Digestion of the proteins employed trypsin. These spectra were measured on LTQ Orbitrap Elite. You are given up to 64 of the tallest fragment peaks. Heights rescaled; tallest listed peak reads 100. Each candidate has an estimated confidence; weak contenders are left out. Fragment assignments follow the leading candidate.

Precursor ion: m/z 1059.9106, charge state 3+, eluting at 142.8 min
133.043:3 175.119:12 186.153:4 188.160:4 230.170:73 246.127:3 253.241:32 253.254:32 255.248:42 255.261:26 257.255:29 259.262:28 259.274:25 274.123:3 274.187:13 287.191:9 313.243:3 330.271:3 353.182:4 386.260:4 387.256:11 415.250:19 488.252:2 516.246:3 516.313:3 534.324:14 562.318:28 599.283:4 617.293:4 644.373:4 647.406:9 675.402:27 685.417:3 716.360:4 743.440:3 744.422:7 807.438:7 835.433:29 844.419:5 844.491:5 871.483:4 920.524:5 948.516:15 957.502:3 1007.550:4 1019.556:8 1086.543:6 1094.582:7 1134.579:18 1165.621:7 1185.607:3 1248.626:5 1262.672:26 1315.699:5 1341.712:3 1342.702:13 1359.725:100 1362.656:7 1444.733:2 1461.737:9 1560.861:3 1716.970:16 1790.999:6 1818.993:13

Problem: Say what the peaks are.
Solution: 175.119 -> y1, 274.187 -> y2, 516.313 -> y4, 644.373 -> y5, 743.440 -> y6, 844.491 -> y7, 1007.550 -> y8, 1094.582 -> y9, 1165.621 -> y10, 1262.672 -> y11, 1359.725 -> y12, 1716.970 -> y13, 287.191 -> b1, 415.250 -> b2, 562.318 -> b3, 675.402 -> b4, 835.433 -> b5, 948.516 -> b6, 1019.556 -> b7, 1134.579 -> b8, 1248.626 -> b9, 1362.656 -> b10, 1461.737 -> b11, 1818.993 -> b12, 1341.712 -> y12-H2O, 1342.702 -> y12-NH3, 387.256 -> a2, 534.324 -> a3, 647.406 -> a4, 807.438 -> a5, 920.524 -> a6, 1790.999 -> a12, 246.127 -> IC[Carbamidomethyl]-CO internal, 274.123 -> IC[Carbamidomethyl] internal, 353.182 -> PPAS internal, 516.246 -> PPASY internal, 617.293 -> PPASYT internal, 685.417 -> NNVK[TMT6plex] internal, 133.043 -> immonium C(cam), 230.170 -> whole tag

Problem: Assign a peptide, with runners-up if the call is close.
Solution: [TMT6plex]-GQFIC[Carbamidomethyl]IADNNVK[TMT6plex]PPASYTVQLEVR - 99%

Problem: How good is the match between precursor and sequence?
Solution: Calculated m/z: 1059.9092; error: +1.3 ppm.

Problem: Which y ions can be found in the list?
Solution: y1, y2, y4, y5, y6, y7, y8, y9, y10, y11, y12 and y13.

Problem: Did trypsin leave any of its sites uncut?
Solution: No site was missed.

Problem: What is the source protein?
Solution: Ig-like domain-containing protein (MGAL_10B033391, A0A8B6F4R8), residues 207 to 230.